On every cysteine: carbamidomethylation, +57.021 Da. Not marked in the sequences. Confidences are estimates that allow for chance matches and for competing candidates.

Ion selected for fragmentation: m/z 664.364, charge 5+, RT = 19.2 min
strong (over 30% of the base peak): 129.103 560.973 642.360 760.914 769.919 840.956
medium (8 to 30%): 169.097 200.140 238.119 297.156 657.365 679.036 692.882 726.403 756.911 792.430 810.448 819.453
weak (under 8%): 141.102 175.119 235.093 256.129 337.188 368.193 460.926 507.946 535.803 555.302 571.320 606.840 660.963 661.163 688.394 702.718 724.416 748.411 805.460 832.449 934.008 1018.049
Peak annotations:
  141.102 internal AP-CO
  169.097 internal AP
  200.140 b2
  235.093 y2
  238.119 internal PAS-H2O
  256.129 internal PAS
  297.156 internal PAQ
  368.193 internal PAQA
  460.926 b14+++
  535.803 b10++
  560.973 y16+++
  571.320 b11++
  606.840 b12++
  642.360 b6
  657.365 y12++
  660.963 parent-NH3^5
  661.163 parent-NH3^5 isotope
  679.036 y20+++
  692.882 y13++
  702.718 y21+++
  726.403 b15++
  756.911 y14++
  760.914 b16-H2O++
  769.919 b16++
  792.430 y15++
  810.448 b17-H2O++
  819.453 b17++
  832.449 y16-NH3++
  840.956 y16++
  934.008 y18++
  1018.049 y20++
Candidate: AKAKDQTKAQAAAPASVPAQAPKRTQAPTKASE
Confidence: 0.90
Mods: none
Chemical formula: C141H241N45O47
Backbone bonds with an ion: 15 of 32
Organism: Homo sapiens
Residues the ladder does not order: A1-K2, A3-Q6, T7-Q10, P22-A31, S32-E33

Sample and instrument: Derived from Homo sapiens. Sample details: strain: K562; material: cytoplasmic fraction; extract: total protein; method: nanoLC-MS/MS Q Exactive Plus, data-dependent. Fragmentation was carried out by HCD.